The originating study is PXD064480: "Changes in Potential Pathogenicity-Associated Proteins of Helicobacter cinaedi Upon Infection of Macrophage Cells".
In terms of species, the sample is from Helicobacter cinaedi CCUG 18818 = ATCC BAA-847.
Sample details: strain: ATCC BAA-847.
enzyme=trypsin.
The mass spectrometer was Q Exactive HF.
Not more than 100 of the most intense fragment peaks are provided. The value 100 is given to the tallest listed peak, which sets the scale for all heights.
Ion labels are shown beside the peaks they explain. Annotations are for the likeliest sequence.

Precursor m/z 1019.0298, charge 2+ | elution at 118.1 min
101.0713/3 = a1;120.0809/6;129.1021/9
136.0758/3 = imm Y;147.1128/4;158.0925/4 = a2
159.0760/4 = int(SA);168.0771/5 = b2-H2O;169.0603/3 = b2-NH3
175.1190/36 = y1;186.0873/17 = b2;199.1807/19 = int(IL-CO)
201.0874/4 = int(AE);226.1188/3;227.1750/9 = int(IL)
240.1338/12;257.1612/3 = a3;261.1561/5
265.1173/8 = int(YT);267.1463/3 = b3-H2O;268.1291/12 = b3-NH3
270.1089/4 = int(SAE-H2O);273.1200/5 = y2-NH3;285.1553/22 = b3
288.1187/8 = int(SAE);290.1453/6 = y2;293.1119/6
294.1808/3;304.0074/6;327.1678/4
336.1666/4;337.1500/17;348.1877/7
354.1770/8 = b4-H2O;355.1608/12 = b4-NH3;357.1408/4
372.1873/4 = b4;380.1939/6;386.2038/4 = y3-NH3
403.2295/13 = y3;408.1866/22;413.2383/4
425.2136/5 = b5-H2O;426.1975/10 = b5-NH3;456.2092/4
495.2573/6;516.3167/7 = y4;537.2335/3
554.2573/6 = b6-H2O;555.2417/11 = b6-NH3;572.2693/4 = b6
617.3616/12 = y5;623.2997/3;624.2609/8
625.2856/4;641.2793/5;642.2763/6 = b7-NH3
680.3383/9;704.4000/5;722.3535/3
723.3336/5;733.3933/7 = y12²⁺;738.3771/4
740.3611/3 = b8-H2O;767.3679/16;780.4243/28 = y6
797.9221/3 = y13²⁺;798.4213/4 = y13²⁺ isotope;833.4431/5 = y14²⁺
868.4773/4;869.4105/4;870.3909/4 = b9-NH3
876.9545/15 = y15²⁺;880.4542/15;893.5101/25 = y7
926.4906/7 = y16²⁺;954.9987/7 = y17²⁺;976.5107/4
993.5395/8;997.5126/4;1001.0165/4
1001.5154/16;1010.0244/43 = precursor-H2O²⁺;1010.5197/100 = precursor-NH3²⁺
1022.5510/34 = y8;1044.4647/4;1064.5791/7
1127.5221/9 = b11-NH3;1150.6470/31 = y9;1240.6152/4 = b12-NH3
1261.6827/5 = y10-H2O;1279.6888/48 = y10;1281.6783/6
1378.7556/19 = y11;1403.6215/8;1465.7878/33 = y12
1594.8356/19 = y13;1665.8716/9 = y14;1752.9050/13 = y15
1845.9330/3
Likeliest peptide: QGVSAESVEKEIYTILDR (secure)
Monoisotopic mass: 2036.0426 Da
Mass error: +1.2 ppm
Order not shown by the fragments: none